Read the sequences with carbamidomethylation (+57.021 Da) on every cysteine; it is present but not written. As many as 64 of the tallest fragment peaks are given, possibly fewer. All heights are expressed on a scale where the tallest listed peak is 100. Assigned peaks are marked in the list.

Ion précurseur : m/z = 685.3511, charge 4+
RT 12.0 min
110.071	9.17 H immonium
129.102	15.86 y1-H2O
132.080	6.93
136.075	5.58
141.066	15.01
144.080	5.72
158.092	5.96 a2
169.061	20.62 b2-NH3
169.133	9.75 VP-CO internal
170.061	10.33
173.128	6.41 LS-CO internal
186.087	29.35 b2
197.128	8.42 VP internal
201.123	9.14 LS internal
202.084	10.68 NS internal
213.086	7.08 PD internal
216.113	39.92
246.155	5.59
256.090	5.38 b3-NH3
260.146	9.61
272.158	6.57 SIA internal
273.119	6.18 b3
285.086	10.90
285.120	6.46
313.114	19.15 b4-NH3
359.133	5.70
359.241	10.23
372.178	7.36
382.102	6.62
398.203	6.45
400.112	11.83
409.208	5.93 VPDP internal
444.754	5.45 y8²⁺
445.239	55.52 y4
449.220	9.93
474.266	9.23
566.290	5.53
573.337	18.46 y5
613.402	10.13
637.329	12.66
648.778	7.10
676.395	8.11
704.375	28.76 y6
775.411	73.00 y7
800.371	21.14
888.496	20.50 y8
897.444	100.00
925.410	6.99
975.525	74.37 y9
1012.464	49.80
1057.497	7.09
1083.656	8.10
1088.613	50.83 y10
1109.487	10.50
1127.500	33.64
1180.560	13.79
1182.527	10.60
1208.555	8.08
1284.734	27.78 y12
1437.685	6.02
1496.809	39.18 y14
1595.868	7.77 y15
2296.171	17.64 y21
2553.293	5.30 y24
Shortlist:
1. ANSGLSM[Oxidation]ESIHVPDPVISIAMKPSNK - confident, 99%
Modifications: oxidation on M7 | Chemical formula: C117H196N32O39S2 | Calculated mass: 2737.3779 Da | Bond coverage: 13 of 25 | Precursor neutral mass: 2737.375 Da | Order not shown by the fragments: A1-N2, G4-L5, S6-H11, P13-D14, P15-V16, P23-K26

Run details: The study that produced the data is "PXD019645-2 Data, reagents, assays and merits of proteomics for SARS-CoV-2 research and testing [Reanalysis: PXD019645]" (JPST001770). Peptides were generated by digestion with trypsin. Tandem mass spectra were obtained on Orbitrap Fusion Lumos.